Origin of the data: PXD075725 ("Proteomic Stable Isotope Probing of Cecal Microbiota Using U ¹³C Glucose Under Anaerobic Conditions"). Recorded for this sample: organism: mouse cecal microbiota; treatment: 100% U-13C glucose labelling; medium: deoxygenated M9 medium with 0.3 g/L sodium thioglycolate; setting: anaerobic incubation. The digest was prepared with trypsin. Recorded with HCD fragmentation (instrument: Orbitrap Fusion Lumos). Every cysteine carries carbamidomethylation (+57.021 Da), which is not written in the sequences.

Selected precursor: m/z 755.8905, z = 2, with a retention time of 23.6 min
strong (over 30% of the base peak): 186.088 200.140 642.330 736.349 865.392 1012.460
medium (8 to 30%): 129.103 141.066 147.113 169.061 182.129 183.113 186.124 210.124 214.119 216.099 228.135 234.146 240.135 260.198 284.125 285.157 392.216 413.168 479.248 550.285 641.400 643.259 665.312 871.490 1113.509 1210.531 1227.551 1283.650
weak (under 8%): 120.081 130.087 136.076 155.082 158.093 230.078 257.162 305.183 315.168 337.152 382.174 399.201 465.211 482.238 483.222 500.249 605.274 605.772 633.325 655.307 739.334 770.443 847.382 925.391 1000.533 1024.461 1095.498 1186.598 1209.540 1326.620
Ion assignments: 147.113 y1+; 260.198 y2+; 641.400 y6+; 770.443 y7+; 871.490 y8+; 1000.533 y9+; 1186.598 y11+; 1283.650 y12+; 642.330 y12++; 228.135 b2+; 129.103 y1-H2O+; 130.087 y1-NH3+; 633.325 y12-H2O++; 210.124 b2-H2O+; 200.140 a2+; 284.125 internal PGE; 413.168 internal PGEE; 643.259 internal PGEETE
Candidates, best first:
  QVPGEETEPNAVIK	very high
Elemental formula: C65H107N17O24
Explained intensity: 30%
Cleavages seen: 8 of 13
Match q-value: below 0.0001
Observed mass: 1509.766 Da
Probable second peptide in the scan: ANVNTFEADASSASK (2+), giving 186.088 b2+; 234.146 y2+; 285.157 b3+; 305.183 y3+; 392.216 y4+; 399.201 b4+; 479.248 y5+; 500.249 b5+; 550.285 y6+; 665.312 y7+; 736.349 y8+; 865.392 y9+; 1012.460 y10+; 1113.509 y11+; 1227.551 y12+; 1326.620 y13+